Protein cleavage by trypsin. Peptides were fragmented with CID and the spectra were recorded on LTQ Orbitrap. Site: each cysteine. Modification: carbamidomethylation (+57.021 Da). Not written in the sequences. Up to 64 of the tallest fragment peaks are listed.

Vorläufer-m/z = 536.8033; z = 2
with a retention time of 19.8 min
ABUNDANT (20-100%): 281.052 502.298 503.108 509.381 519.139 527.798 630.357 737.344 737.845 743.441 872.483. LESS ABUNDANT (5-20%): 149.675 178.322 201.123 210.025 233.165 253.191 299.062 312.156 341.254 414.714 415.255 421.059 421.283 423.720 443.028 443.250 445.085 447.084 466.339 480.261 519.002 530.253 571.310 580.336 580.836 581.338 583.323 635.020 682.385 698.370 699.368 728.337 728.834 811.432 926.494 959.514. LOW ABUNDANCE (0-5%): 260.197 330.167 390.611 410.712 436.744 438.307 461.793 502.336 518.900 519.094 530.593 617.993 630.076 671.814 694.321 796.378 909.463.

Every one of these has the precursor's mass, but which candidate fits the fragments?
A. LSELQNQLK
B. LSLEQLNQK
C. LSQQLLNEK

Answer: A
How many b and y ions does each candidate match? 13 for A, 10 for B and 6 for C.

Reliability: confident
Fragment assignments: 260.197 y2 +LK, 502.298 y4 +NQ, 630.357 y5 +Q, 743.441 y6 +L, 872.483 y7 +E, 436.744 y7 2+, 959.514 y8 +S, 480.261 y8 2+, 201.123 b2 +LS, 330.167 b3 +E, 443.250 b4 +L, 571.310 b5 +Q, 926.494 b8 +NQL, 312.156 b3-H2O, 796.378 b7-NH3, 909.463 b8-NH3, 415.255 a4, 527.798 p-H2O 2+